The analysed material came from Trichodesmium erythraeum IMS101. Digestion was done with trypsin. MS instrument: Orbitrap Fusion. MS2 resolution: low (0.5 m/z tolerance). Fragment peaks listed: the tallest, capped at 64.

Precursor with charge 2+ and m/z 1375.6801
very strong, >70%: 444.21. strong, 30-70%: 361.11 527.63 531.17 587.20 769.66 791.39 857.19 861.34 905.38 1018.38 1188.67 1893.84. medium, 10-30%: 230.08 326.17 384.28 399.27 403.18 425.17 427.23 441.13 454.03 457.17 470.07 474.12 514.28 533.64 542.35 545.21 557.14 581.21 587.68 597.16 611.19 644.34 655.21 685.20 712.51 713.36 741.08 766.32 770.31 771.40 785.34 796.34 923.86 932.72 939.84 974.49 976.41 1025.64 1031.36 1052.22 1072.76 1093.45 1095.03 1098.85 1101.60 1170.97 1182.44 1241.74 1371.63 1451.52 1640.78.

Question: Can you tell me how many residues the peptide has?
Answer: 27 residues.

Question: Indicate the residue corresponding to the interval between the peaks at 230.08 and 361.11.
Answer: Spacing 131.03 -> methionine (M), residue mass 131.04.

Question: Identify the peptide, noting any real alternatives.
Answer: NDMLILASSGTGAMEAGIINFLSPGDR (secure)

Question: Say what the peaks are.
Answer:
444.21: y4
531.17: y5
644.34: y6
791.39: y7
905.38: y8
1018.38: y9
1188.67: y11
796.34: y15^2
230.08: b2
361.11: b3
474.12: b4
587.20: b5
771.40: b7
427.23: y4-NH3
514.28: y5-NH3
1371.63: y13-NH3
457.17: b4-NH3
974.49: a10

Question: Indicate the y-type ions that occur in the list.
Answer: y4, y5, y6, y7, y8, y9, y11 and y15.

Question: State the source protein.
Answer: Serine--glyoxylate transaminase (Tery_3167, Q10ZM9), residues 54 to 80.

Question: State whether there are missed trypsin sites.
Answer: No, none.

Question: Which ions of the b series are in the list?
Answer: b2, b3, b4, b5 and b7.